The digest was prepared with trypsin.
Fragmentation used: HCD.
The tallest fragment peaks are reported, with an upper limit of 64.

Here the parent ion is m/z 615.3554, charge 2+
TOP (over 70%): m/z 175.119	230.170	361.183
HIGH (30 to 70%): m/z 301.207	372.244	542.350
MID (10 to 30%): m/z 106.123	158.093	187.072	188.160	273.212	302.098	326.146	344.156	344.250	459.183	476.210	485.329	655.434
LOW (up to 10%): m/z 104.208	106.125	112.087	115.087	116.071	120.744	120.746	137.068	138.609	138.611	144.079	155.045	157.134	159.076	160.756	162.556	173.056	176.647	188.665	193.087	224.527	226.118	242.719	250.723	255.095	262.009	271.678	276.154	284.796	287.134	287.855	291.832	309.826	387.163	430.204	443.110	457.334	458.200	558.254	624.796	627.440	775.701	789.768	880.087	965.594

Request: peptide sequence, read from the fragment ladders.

The precursor appears at m/z 615.3554 with charge 2+; its neutral mass is 1228.696 Da.

The y ions, taken from the C-terminus, build up from water plus a proton (19.018):
y1 175.119: +156.101 = R
y? 361.183: +186.064 = tentatively W, or A + D, or E + G, order unknown
y? 476.210: +115.027 = D
Mass difference, last y ion to MH+: 753.49 = a gap (residues unknown)

The b ions, taken from the N-terminus, build up from a proton (1.007):
b1 301.207: +300.200 = A with the terminal +229.16
b2 372.244: +71.037 = A
b3 485.329: +113.085 = L/I
b4 542.350: +57.021 = G
b5 655.434: +113.084 = L/I

Joining the ladders at b 655.434 and y 476.210: 99.07 = V

Sequence with mass gaps: [+229.1629]-AALGLVD<gap 186.064>R. Read L as L or I.

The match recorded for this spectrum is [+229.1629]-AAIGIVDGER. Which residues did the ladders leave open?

186.064 = GE (calculated 186.064)
Calculated mass 1228.698 Da; observed 1228.696 Da.

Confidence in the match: 0.99
Marked peaks: 112.087 is immonium R-NH3; 158.093 is y1-NH3; 159.076 is internal-GE-CO; 173.056 is internal-DG; 175.119 is y1; 187.072 is internal-GE; 230.170 is tag ion; 273.212 is a1; 287.134 is y2-NH3; 301.207 is b1; 302.098 is internal-DGE; 344.156 is y3-NH3; 344.250 is a2; 361.183 is y3; 372.244 is b2; 457.334 is a3; 458.200 is y4-H2O; 459.183 is y4-NH3; 476.210 is y4; 485.329 is b3; 542.350 is b4; 558.254 is y5-NH3; 627.440 is a5; 655.434 is b5